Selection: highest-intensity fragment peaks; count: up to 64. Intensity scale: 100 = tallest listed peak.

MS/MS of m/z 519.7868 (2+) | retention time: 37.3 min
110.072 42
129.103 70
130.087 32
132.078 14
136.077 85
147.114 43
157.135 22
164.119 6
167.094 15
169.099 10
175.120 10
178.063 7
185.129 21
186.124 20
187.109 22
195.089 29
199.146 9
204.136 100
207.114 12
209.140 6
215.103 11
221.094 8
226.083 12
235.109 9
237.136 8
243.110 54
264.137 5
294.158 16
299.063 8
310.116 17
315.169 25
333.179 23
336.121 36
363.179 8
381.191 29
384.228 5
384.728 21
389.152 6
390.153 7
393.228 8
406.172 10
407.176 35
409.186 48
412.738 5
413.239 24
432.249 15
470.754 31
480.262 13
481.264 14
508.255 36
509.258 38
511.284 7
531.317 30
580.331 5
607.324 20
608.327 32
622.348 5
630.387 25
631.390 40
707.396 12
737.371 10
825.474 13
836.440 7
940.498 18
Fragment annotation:
147.114: y1 +K
204.136: y2 +G
333.179: y3 +E
432.249: y4 +V
531.317: y5 +V
630.387: y6 +V
384.228: y7++ +H
412.738: y8++ +G
215.103: b2 +VD
409.186: b4 +GH
508.255: b5 +V
607.324: b6 +V
129.103: y1-H2O
130.087: y1-NH3
186.124: y2-H2O
315.169: y3-H2O
187.109: a2
381.191: a4
480.262: a5
294.158: internal GHV
310.116: internal DGH
393.228: internal GHVV
110.072: imm H
Likeliest peptide: VDGHVVVEGK
Chance of being right: 99%
Matched intensity: 47% | Bond coverage: 8 of 9 | Protein's organism: Bombyx mori | Neutral mass: 1037.559 Da | Order not shown by the fragments: V1-D2

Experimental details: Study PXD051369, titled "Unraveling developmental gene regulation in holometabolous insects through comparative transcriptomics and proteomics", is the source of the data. The sample originates from Bombyx mori. Conditions of this sample: material: whole animal; time: egg, freshly laid (white); stage: egg. Digested with trypsin. How were the spectra acquired? On Orbitrap Exploris 480, using HCD.